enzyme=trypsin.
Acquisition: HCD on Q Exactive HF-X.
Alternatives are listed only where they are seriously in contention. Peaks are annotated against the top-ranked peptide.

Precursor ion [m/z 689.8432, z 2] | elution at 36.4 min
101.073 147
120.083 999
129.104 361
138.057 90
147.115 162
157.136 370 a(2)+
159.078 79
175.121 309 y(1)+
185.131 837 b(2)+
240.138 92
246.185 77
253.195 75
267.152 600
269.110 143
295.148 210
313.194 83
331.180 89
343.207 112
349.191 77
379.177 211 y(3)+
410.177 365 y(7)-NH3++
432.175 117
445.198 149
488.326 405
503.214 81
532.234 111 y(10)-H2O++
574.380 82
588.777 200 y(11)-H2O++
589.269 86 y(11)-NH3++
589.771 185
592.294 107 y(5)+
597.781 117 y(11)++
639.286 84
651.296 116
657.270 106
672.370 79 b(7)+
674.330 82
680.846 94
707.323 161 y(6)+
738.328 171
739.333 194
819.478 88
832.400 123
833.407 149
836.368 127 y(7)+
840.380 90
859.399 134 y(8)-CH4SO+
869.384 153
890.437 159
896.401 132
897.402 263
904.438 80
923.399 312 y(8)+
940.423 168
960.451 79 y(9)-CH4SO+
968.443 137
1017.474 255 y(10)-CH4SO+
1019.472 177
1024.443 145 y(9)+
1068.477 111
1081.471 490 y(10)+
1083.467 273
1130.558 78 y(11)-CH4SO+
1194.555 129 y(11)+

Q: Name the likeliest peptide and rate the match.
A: IALGTSEDNVGM(ox)R (99%)
Apparently also in the isolation window: FFDAGTSGGM(ox)SGAR, charge 2, m/z 688.81; its peaks: 295.15: b(2)+ | 639.29: b(6)+ | 651.30: y(7)+ | 738.33: y(8)+ | 896.40: y(10)+